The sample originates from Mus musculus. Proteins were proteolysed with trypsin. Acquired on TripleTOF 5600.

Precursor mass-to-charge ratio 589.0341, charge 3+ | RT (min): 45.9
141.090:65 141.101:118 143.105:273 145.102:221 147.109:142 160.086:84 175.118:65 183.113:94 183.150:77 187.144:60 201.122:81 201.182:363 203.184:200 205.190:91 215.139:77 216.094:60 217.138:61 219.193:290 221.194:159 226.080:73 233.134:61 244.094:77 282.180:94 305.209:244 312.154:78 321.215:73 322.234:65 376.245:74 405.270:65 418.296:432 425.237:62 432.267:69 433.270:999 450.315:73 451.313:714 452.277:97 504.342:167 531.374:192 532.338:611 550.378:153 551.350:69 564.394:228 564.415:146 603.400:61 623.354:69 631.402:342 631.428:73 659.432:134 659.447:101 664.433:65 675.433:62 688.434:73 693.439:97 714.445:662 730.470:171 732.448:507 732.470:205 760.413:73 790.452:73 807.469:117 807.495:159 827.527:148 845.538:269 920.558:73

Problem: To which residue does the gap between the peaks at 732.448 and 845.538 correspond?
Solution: The peaks are 113.090 apart, matching leucine or isoleucine (L/I) with residue mass 113.084.

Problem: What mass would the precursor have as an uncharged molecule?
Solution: That works out to 1764.080 Da: (m/z − 1.00728) × 3.

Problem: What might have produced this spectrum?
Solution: [+304.2054]-QVVTLLNELK[+304.2054]
Confidence: 99%
Alternatives: nothing close

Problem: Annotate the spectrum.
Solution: y1+ at 451.313; y2+ at 564.394; y3+ at 693.439; y4+ at 807.495; y5+ at 920.558; b1+ at 433.270; b2+ at 532.338; b3+ at 631.402; b4+ at 732.448; b5+ at 845.538; y3-H2O+ at 675.433; y4-NH3+ at 790.452; y5-NH3++ at 452.277; b4-H2O+ at 714.445; b5-H2O+ at 827.527; a1+ at 405.270; a2+ at 504.342; a3+ at 603.400; int VT-H2O at 183.113; int TL-CO at 187.144; int VT at 201.122; int TL at 215.139; intact tag at 305.209